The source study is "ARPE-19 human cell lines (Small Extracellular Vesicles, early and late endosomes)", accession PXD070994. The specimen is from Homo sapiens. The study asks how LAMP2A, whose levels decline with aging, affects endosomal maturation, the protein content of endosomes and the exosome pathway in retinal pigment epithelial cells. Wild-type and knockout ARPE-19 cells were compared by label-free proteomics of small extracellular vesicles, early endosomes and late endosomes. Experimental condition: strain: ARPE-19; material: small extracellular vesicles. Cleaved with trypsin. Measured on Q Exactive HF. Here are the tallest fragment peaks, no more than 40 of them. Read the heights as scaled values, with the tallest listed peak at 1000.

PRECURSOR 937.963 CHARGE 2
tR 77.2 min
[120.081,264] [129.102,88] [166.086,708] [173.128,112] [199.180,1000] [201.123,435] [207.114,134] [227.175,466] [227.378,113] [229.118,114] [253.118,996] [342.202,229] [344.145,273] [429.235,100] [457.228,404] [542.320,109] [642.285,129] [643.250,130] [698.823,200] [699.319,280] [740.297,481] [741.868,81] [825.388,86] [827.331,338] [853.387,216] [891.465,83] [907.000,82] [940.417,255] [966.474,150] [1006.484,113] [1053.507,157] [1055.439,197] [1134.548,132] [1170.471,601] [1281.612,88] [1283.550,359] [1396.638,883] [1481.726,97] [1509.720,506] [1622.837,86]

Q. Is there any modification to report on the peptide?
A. No, none to report.

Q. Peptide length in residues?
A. 16 residues long.

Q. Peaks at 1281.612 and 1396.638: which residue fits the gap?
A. Peak-to-peak difference 115.026; matches aspartate (D), residue mass 115.027.

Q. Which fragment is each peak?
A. 166.086 y1, 253.118 y2, 227.175 b2, 342.202 b3, 457.228 b4, 891.465 b8, 1006.484 b9, 1134.548 b10, 1281.612 b11, 1396.638 b12, 698.823 b12++, 1509.720 b13, 199.180 a2, 429.235 a4, 1481.726 a13, 173.128 int. LS-CO, 201.123 int. LS, 229.118 int. LD, 344.145 int. LDD, 740.297 int. PHDQFD, 120.081 imm. F, 699.319 b12++ isotope

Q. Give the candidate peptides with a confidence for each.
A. ILDDLSPHDQFDLISF
Match confidence: 0.99

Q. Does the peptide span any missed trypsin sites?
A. Missed cleavages: none.

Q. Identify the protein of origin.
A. Inter-alpha-trypsin inhibitor heavy chain H4 (ITIH4, Q3T052, Bos taurus), residues 301 to 316.

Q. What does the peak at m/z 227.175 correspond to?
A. The ion b2 gives the peak at m/z 227.175; it corresponds to the first 2 residues (IL), charge 1+.

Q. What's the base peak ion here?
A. The peak at m/z 199.180 comes from a2, that is, the first 2 residues (IL), charge 1+, minus CO.